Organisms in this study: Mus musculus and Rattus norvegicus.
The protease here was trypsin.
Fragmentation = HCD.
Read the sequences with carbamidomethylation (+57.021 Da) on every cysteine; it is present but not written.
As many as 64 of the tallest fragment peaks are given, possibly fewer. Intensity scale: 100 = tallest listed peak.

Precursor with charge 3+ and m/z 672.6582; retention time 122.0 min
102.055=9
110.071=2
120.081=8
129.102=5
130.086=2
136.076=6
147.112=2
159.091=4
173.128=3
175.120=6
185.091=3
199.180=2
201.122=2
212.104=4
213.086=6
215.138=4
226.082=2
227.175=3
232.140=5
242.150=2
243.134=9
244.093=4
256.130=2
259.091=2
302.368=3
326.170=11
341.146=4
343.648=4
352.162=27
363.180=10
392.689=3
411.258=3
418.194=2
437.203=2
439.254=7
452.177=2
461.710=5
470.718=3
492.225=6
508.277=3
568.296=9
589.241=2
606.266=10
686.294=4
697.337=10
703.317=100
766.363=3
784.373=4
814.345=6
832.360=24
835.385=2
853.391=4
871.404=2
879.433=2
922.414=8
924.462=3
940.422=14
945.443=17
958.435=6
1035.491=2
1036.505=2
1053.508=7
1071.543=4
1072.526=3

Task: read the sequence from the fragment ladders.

The neutral mass calculated from the precursor m/z 672.6582 and charge 3+ is 2014.953 Da.

y series, reading in from the C-terminus, initial value water plus a proton (19.018):
y1 175.120: +156.102 = R
y2 232.140: +57.020 = G
y3 363.180: +131.040 = M
y4 492.225: +129.045 = E
y5 606.266: +114.041 = N
y6 703.317: +97.051 = P
y7 832.360: +129.043 = E
y8 945.443: +113.083 = L/I
Subtract the last y ion from the whole peptide (MH+): 1070.52 = residues not identified by this step

b series, N-terminal end first, starting from the mass of a proton (1.007):
b2 213.086: +212.079 = a gap that could be D + P
b3 326.170: +113.084 = L/I
b4 439.254: +113.084 = L/I
b5 568.296: +129.042 = E
b6 697.337: +129.041 = E
b7 784.373: +87.036 = S
b8 871.404: +87.031 = S
b9 958.435: +87.031 = S

Across the two ladders, b 958.435 to the complement of y 945.443: 113.09 = L/I

These steps get as far as (212.079 Da)LLEESSSLLEPNEMGR, leaving the gaps open. L stands for leucine or isoleucine, which have the same mass.

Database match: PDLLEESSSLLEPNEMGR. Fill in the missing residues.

PD accounts for the 212.079 gap (calc. 212.080).
Peptide mass: 2014.952 Da (calculated).

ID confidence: 0.99
Interpreted peaks: y1 (175.120), y2 (232.140), y3 (363.180), y4 (492.225), y5 (606.266), y6 (703.317), y6^2 (352.162), y7 (832.360), y8 (945.443), b2 (213.086), b3 (326.170), b4 (439.254), b5 (568.296), b6 (697.337), b7 (784.373), b8 (871.404), b9 (958.435), y5-NH3 (589.241), y6-NH3 (686.294), y6-NH3^2 (343.648), y7-H2O (814.345), b7-H2O (766.363), b8-H2O (853.391), b9-H2O (940.422), b10-H2O (1053.508), a2 (185.091), a4 (411.258), internal-SL-CO (173.128), internal-LL-CO (199.180), internal-SL (201.122), internal-PN (212.104), internal-LE-CO (215.138), internal-NE-H2O (226.082), internal-LL (227.175), internal-LE (243.134), internal-NE (244.093), internal-EE (259.091), internal-EPN (341.146), immonium E (102.055)